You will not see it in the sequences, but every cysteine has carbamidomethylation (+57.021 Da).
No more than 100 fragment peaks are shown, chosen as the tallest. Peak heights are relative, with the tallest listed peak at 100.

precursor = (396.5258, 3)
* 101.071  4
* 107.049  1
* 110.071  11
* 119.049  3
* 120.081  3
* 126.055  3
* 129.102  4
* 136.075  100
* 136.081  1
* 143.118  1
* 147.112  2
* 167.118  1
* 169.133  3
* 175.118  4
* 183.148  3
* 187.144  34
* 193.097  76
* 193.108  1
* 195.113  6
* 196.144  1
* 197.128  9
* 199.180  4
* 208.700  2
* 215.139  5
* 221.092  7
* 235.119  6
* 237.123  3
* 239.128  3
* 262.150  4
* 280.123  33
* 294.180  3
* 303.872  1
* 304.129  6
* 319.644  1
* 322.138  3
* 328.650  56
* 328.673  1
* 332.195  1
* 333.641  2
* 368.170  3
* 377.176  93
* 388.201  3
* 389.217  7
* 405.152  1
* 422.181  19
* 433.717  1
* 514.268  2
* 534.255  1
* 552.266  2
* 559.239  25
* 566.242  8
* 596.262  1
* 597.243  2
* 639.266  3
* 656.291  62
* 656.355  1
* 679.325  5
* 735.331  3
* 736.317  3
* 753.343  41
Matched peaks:
y1 +R: 175.118
y2 +S: 262.150
y3 +C: 422.181
y4 +H: 559.239
y4(2+): 280.123
y5 +P: 656.291
y5(2+): 328.650
y6 +P: 753.343
y6(2+): 377.176
y7(2+) +L: 433.717
b2 +GY: 221.092
b3 +T: 322.138
y3-NH3: 405.152
y5-NH3: 639.266
y5-H2O(2+): 319.644
y6-H2O: 735.331
y6-NH3: 736.317
y6-H2O(2+): 368.170
b3-H2O: 304.129
b5-H2O: 514.268
a2: 193.097
int(PP-CO): 167.118
int(TL-CO): 187.144
int(PP): 195.113
int(TL-H2O): 197.128
int(TL): 215.139
int(PH): 235.119
immonium H: 110.071
immonium Y: 136.075
Candidates, best first:
1. GYTLPPHCSR - 0.99
Modifications: only the fixed ones | Elemental formula: C51H78N16O15S | Calculated mass: 1186.5553 Da | Precursor error: +0.2 ppm | Matched intensity: 88% | Protein: Creatine kinase M-type (CKM, P06732) | Residues: 139-148 | Taxon: Homo sapiens

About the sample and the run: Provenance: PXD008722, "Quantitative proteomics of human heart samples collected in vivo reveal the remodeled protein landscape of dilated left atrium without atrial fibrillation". Sample origin: Homo sapiens. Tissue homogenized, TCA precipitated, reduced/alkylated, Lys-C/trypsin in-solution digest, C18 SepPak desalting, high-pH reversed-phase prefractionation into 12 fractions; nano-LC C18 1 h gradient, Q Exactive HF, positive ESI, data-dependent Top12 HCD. Experimental condition: material: right atrium biopsy; clinical group: mitral valve regurgitation; fraction: 1. For digestion, trypsin was used. Fragmentation: HCD.